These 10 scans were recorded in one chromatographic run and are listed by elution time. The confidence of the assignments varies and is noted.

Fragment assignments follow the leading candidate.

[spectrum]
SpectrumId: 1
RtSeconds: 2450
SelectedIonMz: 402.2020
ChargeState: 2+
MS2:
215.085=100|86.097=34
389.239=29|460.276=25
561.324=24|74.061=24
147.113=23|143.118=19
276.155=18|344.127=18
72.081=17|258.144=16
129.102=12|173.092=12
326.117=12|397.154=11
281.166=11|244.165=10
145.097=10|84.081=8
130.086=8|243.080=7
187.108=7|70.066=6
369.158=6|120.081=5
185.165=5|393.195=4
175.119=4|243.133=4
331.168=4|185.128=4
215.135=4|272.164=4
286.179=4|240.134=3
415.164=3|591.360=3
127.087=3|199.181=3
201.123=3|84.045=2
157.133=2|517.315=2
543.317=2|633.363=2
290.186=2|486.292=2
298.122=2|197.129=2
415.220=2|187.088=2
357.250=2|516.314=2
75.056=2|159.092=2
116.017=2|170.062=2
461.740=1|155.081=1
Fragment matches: Imm-V (72.081) | Imm-T (74.061) | Imm-E-H2O (84.045) | Imm-K-NH3 (84.081) | Imm-L/I (86.097) | a1+ (116.017) | y1-H2O+ (129.102) | y1-NH3+ (130.086) | TA-CO internal (145.097) | y1+ (147.113) | TA-H2O internal (155.081) | AL-CO internal (157.133) | TA internal (173.092) | AL internal (185.128) | VT internal (201.123) | a2+ (215.085) | b2+ (243.080) | LE internal (243.133) | y2-H2O+ (258.144) | y5-H2O++ (272.164) | y2+ (276.155) | y5++ (281.166) | b3-H2O+ (326.117) | b3+ (344.127) | y3+ (389.239) | parent-H2O++ (393.195) | b4-H2O+ (397.154) | b4+ (415.164) | TALE internal (415.220) | y4+ (460.276) | y5-H2O+ (543.317) | y5+ (561.324)
What it could be:
* C(pyrocam)VTALEK	likely

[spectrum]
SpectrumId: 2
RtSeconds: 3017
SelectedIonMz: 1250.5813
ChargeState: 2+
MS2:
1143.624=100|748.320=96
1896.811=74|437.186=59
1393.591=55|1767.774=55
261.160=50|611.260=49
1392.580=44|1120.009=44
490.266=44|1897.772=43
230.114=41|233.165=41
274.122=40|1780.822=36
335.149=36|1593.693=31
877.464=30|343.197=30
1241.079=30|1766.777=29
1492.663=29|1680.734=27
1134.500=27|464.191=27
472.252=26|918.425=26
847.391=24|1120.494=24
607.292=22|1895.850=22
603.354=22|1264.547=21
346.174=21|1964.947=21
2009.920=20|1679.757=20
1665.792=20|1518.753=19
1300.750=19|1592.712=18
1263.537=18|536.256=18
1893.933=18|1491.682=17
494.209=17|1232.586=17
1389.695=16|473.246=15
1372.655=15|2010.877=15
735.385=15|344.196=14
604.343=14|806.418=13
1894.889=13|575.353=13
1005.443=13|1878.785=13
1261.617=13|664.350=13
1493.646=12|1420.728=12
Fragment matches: a2+ (233.165) | b2+ (261.160) | y2+ (335.149) | ITQ internal (343.197) | b3-H2O+ (344.196) | y3+ (464.191) | b4-H2O+ (472.252) | b4-NH3+ (473.246) | b4+ (490.266) | a5+ (575.353) | b5+ (603.354) | y4+ (611.260) | y5+ (748.320) | y6+ (847.391) | y7+ (918.425) | y9+ (1134.500) | parent-NH3++ (1241.079) | y10+ (1263.537) | y10+ iso1 (1264.547) | y11+ (1392.580) | y11+ iso1 (1393.591) | y12+ (1491.682) | y13+ (1592.712) | y14+ (1679.757) | y15+ (1766.777) | y15+ iso1 (1767.774) | y16-NH3+ (1878.785)
What it could be:
* FITQIESSTVEESEAVHFEC(cam)R at M+2	near certain
Source protein: Titin (PSYICH_LOCUS13344, A0A9P0D1M7)
Residues whose order the peaks leave open: F1-I2, T3-Q4, S13-E14, C20-R21

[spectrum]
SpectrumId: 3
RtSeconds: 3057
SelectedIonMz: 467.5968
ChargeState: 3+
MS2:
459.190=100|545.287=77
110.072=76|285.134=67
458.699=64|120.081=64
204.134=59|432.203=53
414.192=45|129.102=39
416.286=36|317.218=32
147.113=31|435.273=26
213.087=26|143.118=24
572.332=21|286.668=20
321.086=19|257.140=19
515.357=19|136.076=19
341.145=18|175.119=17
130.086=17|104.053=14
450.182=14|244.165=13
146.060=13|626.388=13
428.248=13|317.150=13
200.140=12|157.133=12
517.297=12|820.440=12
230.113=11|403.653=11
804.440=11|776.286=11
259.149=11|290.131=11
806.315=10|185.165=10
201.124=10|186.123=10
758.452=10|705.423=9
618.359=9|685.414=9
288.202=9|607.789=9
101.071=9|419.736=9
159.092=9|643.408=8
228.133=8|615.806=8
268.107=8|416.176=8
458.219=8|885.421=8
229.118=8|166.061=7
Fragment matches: Imm-Q (101.071) | Imm-H (110.072) | Imm-F (120.081) | y1-H2O+ (129.102) | y1-NH3+ (130.086) | y1+ (147.113) | y2-H2O+ (186.123) | QV-CO internal (200.140) | y2+ (204.134) | PD internal (213.087) | QV internal (228.133) | a2+ (257.140) | b2+ (285.134) | y3+ (317.218) | PDQ internal (341.145) | b3-H2O+ (414.192) | y4+ (416.286) | y8-NH3++ (419.736) | y8++ (428.248) | b3+ (432.203) | y5+ (515.357) | b4+ (545.287) | y6-NH3+ (626.388) | y6+ (643.408) | b7+ (885.421)
What it could be:
* HFFIPDQVVIGK at M+1	near certain
Source protein: acylaminoacyl-peptidase (PSYICH_LOCUS15112, A0A9P0GGJ1)
Residues whose order the peaks leave open: H1-F2, P5-D6

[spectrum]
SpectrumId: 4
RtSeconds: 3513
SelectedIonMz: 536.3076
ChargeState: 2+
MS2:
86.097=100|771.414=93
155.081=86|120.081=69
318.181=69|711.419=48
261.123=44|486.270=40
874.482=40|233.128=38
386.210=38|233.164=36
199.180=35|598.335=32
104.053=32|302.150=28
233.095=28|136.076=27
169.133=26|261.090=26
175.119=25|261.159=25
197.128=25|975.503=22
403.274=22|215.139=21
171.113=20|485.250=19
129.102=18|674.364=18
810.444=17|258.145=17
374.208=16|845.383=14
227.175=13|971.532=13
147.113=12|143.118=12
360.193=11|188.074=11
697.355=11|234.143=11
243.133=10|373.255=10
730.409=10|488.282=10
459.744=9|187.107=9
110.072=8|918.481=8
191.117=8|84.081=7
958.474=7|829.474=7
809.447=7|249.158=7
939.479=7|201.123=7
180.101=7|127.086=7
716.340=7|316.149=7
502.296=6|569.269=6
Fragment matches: Imm-L/I (86.097) | Imm-F (120.081) | Imm-Y (136.076) | a2+ (169.133) | y1+ (175.119) | b2+ (197.128) | b3+ (360.193) | PYL internal (374.208) | y3+ (485.250) | y7++ (486.270) | y4+ (598.335) | y5+ (711.419) | y6+ (874.482) | y7+ (971.532)
What it could be:
* VPYLLFYR at M+1	near certain
Source protein: ubiquitinyl hydrolase 1 (PSYICH_LOCUS5239, A0A9P0CMG4)
Residues whose order the peaks leave open: F6-Y7

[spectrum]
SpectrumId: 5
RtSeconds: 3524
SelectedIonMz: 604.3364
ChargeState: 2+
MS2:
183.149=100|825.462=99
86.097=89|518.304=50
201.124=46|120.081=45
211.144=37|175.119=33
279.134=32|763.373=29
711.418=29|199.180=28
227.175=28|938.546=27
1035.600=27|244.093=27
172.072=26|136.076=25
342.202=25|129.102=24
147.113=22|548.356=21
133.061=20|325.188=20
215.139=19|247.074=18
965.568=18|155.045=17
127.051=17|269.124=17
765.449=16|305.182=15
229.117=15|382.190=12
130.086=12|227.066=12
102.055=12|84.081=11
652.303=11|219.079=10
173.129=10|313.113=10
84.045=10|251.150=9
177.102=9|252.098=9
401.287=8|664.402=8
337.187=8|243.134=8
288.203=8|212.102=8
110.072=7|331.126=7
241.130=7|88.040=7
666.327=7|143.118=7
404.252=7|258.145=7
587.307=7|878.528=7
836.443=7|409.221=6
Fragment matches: Imm-L/I (86.097) | Imm-F (120.081) | Imm-Y (136.076) | b2-NH3+ (155.045) | b2+ (172.072) | y1+ (175.119) | PI-CO internal (183.149) | IL-CO internal (199.180) | PI internal (211.144) | NP internal (212.102) | IL internal (227.175) | a3+ (241.130) | b3-NH3+ (252.098) | b3+ (269.124) | y2+ (288.203) | NPI internal (325.188) | y3+ (401.287) | y8++ (518.304) | y4+ (548.356) | y5+ (711.418) | y6+ (825.462) | y7+ (938.546) | y8+ (1035.600)
What it could be:
* GNPINYFILR at M+1	near certain
Source protein: Evolutionarily conserved signaling intermediate in Toll pathway, mitochondrial (PSYICH_LOCUS6716, A0A9P0CNI1)
Residues whose order the peaks leave open: G1-N2

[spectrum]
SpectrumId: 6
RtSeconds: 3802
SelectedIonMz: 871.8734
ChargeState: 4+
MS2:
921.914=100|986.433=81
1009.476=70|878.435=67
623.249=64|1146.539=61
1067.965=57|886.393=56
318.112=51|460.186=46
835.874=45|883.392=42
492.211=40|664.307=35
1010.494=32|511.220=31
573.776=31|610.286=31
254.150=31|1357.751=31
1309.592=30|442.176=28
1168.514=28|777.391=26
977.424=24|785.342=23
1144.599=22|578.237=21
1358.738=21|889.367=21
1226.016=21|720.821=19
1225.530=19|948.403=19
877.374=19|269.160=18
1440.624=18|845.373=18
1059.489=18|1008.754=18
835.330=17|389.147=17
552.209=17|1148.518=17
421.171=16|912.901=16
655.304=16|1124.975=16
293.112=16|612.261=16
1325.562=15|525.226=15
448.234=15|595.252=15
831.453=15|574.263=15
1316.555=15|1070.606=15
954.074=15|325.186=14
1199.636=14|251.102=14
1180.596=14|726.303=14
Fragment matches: YE internal (293.112) | AMD internal (318.112) | AAMD internal (389.147) | b5-H2O+ (442.176) | y3+ (448.234) | b5+ (460.186) | PDPTN internal (525.226) | y9++ (573.776) | a6+ (595.252) | PDPTNS internal (612.261) | b6+ (623.249) | y10++ (655.304) | y5+ (664.307) | y11++ (720.821) | y6+ (777.391) | y12++ (785.342) | b8+ (835.330) | y13++ (835.874) | y14-H2O++ (877.374) | y7+ (878.435) | y22+++ (883.392) | y14++ (886.393) | y15-H2O++ (912.901) | y15++ (921.914) | y24+++ (954.074) | y16-H2O++ (977.424) | y16++ (986.433) | y8+ (1009.476) | y17++ (1067.965) | y18++ (1124.975) | y9+ (1146.539) | y19++ (1168.514) | y20++ (1225.530) | y10+ (1309.592) | y11+ (1440.624)
What it could be:
* AAAMDYPDPTNSNYEATTEMYHMTLSEC(cam)LR at M+2	very likely
Source protein: Proline dehydrogenase (PSYICH_LOCUS14308, A0A9P0D8L2)
Residues whose order the peaks leave open: A1-D5, P7-D8, P9-T10, S26-E27, C28-R30

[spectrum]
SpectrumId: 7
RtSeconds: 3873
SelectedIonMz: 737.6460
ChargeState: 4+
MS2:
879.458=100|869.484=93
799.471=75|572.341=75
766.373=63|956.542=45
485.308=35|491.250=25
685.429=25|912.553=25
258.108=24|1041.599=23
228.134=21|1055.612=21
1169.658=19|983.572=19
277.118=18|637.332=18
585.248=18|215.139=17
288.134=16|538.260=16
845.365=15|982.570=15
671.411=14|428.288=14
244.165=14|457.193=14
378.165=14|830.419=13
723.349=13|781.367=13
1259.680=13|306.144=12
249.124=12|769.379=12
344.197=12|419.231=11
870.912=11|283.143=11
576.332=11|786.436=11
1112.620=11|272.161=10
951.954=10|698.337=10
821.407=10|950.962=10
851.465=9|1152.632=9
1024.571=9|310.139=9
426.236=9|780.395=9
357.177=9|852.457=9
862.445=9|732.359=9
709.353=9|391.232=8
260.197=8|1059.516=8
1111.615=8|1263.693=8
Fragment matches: IT internal (215.139) | VQ internal (228.134) | a3+ (244.165) | EQ internal (258.108) | y2+ (260.197) | b3+ (272.161) | VQE internal (357.177) | y8-H2O++ (391.232) | y4+ (428.288) | PTEE internal (457.193) | y5+ (485.308) | b5+ (538.260) | y6+ (572.341) | y11-H2O++ (576.332) | b6+ (637.332) | y7+ (685.429) | PTEEQL internal (698.337) | b13-H2O++ (723.349) | b13++ (732.359) | b7+ (766.373) | y8+ (799.471) | b15-H2O++ (830.419) | a8+ (851.465) | b8+ (879.458) | y9+ (912.553) | y10-NH3+ (1024.571) | y10+ (1041.599) | y11-NH3+ (1152.632) | y11+ (1169.658)
What it could be:
* GITHEVELPTEEQLTVQEINLSGPALK at M+2	near certain
Source protein: NADH dehydrogenase [ubiquinone] 1 alpha subcomplex subunit 8 (PSYICH_LOCUS3389, A0A9P0CPE0)
Residues whose order the peaks leave open: G1-T3, H4-E5, P9-Q13, L14-V16, P24-A25, L26-K27

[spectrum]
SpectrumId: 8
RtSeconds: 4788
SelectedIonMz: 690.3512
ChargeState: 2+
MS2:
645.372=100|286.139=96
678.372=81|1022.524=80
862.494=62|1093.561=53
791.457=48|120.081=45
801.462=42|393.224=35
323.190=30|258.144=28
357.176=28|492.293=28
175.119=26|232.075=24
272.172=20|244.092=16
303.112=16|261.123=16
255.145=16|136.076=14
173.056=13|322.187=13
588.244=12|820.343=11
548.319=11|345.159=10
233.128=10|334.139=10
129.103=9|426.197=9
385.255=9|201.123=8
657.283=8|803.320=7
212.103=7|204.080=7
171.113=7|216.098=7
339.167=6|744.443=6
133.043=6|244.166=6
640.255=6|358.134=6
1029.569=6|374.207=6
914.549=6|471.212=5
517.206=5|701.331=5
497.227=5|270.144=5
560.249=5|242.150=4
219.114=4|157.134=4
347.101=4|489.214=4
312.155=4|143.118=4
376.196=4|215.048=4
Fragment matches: Imm-F (120.081) | Imm-C(cam) (133.043) | GL-CO internal (143.118) | GL internal (171.113) | b2+ (173.056) | y1+ (175.119) | AC(cam)-CO internal (204.080) | AF internal (219.114) | AC(cam) internal (232.075) | GLA internal (242.150) | a3+ (258.144) | b3+ (286.139) | AC(cam)A internal (303.112) | y2+ (322.187) | b4-H2O+ (339.167) | LAC(cam) internal (345.159) | b4+ (357.176) | y3-NH3+ (376.196) | y3+ (393.224) | a5+ (489.214) | y4+ (492.293) | b5+ (517.206) | a6+ (560.249) | b6+ (588.244) | y5+ (678.372) | b7+ (701.331) | y6+ (791.457) | y7+ (862.494) | y8+ (1022.524) | y9+ (1093.561)
What it could be:
* DGLAC(cam)AIWVAFR at M+1	near certain
Source protein: Vitellogenin (PSYICH_LOCUS4678, A0A9P0GB72)
Residues whose order the peaks leave open: D1-G2

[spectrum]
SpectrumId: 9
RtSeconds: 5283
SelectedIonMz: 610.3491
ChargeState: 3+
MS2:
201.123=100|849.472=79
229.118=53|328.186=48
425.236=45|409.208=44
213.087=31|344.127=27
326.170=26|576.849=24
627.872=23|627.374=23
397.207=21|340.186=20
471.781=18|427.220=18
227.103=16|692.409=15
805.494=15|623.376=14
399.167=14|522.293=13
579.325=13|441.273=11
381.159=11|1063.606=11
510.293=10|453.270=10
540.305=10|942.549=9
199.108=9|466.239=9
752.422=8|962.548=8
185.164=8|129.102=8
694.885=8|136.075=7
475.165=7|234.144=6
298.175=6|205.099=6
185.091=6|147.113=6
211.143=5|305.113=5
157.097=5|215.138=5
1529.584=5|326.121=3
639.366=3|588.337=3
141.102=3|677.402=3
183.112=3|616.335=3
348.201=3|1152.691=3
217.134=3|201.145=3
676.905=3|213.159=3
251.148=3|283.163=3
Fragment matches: -
What it could be: no reliable match

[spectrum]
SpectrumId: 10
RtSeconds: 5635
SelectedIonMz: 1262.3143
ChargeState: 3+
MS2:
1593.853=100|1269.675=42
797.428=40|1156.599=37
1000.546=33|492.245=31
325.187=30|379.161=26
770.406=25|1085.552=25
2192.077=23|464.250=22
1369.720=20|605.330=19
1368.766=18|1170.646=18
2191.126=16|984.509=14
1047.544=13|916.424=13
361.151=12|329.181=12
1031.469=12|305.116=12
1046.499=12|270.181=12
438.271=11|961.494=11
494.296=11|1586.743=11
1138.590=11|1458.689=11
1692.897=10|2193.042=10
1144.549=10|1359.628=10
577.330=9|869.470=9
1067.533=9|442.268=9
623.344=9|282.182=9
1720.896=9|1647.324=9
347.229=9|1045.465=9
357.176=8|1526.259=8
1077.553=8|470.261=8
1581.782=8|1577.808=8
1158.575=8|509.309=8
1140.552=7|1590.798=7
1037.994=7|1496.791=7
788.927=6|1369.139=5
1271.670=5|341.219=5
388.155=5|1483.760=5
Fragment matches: VPQ internal (325.187) | TNL internal (329.181) | NLL internal (341.219) | y3+ (347.229) | b3-H2O+ (361.151) | b3+ (379.161) | PQVL internal (438.271) | TNLL internal (442.268) | a4+ (464.250) | b4+ (492.245) | y4+ (494.296) | PQVLA internal (509.309) | a5+ (577.330) | b5+ (605.330) | y5+ (623.344) | y6+ (770.406) | y14-NH3++ (788.927) | y14++ (797.428) | y7+ (869.470) | y8+ (984.509) | b19-NH3++ (1037.994) | b19++ (1046.499) | b9+ (1047.544) | y9-H2O+ (1067.533) | y9+ (1085.552) | y10-H2O+ (1138.590) | b21++ (1144.549) | y10+ (1156.599) | y11+ (1269.675) | y13+ (1496.791) | y28++ (1526.259) | y29-NH3++ (1581.782) | y14+ (1593.853) | y15+ (1692.897)
What it could be:
* YTNLLQSNILDGGHFAAFEVPQVLATDVFEFVTK at M+1	very likely
Source protein: Epoxide hydrolase (PSYICH_LOCUS5560, A0A9P0GB51)
Residues whose order the peaks leave open: Y1-N3, S7-I9, L10-E19, Q22-V23, V32-K34

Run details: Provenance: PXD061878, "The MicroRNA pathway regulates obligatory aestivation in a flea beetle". The sample was taken from Psylliodes chrysocephalus. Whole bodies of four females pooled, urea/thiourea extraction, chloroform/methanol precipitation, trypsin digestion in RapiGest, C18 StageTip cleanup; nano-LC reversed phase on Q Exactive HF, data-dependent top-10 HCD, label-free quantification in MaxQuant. Experimental condition: material: whole body, adult females (pool of 4). The enzyme used for digestion was trypsin. Spectra were acquired by HCD fragmentation.